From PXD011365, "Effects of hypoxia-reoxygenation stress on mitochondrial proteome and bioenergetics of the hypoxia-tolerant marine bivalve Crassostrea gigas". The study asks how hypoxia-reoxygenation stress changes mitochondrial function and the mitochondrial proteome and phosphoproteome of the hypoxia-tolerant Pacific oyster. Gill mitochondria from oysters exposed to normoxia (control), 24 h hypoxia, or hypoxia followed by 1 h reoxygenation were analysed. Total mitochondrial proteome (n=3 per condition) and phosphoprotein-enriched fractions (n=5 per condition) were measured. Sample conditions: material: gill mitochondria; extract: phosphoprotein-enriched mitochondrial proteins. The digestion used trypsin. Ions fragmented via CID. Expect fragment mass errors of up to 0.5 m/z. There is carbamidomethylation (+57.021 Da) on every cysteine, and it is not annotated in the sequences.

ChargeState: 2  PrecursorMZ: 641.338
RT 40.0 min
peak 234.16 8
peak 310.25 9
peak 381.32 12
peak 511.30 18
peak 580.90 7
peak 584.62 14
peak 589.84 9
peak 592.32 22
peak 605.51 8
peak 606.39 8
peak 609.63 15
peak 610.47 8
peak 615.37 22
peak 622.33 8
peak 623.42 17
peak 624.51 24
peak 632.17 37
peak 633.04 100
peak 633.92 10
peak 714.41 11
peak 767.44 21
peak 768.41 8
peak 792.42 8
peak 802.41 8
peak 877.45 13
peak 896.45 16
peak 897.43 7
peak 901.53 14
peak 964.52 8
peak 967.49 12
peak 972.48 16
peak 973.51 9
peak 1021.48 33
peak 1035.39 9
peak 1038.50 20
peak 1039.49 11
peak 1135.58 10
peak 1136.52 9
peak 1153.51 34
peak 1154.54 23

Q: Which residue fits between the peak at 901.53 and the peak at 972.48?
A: That is a gap of 70.95, so it matches alanine (A) (residue mass 71.04).

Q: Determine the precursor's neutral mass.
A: 1280.661 Da. Working: subtract the proton mass 1.00728 from the m/z, then multiply by 2.

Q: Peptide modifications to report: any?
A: Nope.

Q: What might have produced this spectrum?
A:
1. KDAAESSLVAYK: near certain

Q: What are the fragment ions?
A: 310.25 (y2); 381.32 (y3); 632.17 (parent-H2O++); 767.44 (y7); 768.41 (y7 M+1); 802.41 (b8); 896.45 (y8); 897.43 (y8 M+1); 901.53 (b9); 967.49 (y9); 972.48 (b10); 973.51 (b10 M+1); 1021.48 (y10-NH3); 1038.50 (y10); 1039.49 (y10 M+1); 1135.58 (b11); 1153.51 (y11); 1154.54 (y11 M+1)